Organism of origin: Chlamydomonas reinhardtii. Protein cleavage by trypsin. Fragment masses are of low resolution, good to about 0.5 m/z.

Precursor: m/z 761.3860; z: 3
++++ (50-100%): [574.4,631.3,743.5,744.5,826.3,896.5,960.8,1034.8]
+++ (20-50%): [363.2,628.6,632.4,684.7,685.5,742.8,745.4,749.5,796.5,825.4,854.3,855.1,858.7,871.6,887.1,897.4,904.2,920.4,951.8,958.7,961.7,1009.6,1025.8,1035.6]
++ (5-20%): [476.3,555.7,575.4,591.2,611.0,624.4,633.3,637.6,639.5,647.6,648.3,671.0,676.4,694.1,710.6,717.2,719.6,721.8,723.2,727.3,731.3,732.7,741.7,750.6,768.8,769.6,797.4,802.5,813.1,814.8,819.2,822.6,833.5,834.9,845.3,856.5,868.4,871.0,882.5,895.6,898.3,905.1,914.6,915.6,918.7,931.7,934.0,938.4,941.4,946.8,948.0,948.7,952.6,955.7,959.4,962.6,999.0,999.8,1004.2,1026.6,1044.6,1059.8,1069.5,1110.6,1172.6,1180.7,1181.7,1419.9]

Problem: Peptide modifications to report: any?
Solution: Yes, report carbamidomethylation on C5.

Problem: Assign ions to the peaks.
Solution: y3 +SEK = 363.2 | y4 +L = 476.3 | y5 +Y = 639.5 | y7 +EQ = 896.5 | y8 +L = 1009.6 | y9 +T = 1110.6 | y10²⁺ +A = 591.2 | y16²⁺ = 941.4 | y17²⁺ +D = 999.0 | y18²⁺ +A = 1034.8 | b7 = 802.5 | b8 +L = 915.6 | b9 +E = 1044.6 | b11 +GA = 1172.6 | b12²⁺ +T = 637.6 | b13²⁺ +L = 694.1 | b15²⁺ +EQ = 822.6 | b16²⁺ +Y = 904.2 | b17²⁺ +L = 960.8 | b18²⁺ +S = 1004.2 | b14-H2O²⁺ = 749.5 | y7 isotope = 897.4

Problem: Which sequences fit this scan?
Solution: TLADC[Carbamidomethyl]LKLEGATLEQYLSEK, probability 99%

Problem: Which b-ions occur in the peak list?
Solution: b7, b8, b9, b11, b12, b13, b15, b16, b17 and b18.

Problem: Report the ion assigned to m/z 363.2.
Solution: The ion at m/z 363.2 is y3, corresponding to the last 3 residues (SEK), charge 1+.